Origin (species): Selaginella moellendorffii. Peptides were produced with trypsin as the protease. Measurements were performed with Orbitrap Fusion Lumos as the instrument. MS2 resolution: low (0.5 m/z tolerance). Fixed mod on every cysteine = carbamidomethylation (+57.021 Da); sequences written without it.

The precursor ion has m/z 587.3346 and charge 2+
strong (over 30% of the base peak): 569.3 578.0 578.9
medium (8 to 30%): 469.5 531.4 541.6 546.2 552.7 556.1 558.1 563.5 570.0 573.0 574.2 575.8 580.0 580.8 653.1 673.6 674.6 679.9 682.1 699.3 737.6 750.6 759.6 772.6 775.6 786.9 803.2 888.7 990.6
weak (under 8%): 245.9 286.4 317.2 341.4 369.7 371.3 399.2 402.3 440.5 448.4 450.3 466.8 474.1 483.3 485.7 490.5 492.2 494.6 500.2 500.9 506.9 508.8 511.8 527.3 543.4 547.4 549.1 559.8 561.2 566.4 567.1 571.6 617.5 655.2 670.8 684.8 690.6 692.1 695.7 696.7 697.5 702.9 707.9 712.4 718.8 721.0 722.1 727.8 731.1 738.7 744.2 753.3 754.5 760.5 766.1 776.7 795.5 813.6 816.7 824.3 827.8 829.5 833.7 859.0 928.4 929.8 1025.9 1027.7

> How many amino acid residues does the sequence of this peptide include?
The peptide is 13 residues long.

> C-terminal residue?
R = arginine.

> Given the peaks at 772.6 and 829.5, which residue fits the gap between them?
The peaks are 56.9 apart, matching glycine (G) with residue mass 57.0.

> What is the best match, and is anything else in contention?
{"TALITGAGSGIGR": "98%"}

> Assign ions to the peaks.
b3 (286.4), y4 (402.3), y6 (546.2), y6 iso1 (547.4), prec-H2O²⁺ (578.0), y7 (617.5), b9 (772.6), y9 (775.6), y9 iso1 (776.7), b10 (829.5), y10 (888.7)

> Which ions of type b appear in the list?
b3, b9 and b10.

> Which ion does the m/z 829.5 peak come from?
The ion b10 gives the peak at m/z 829.5; it corresponds to the first 10 residues (TALITGAGSG), charge 1+.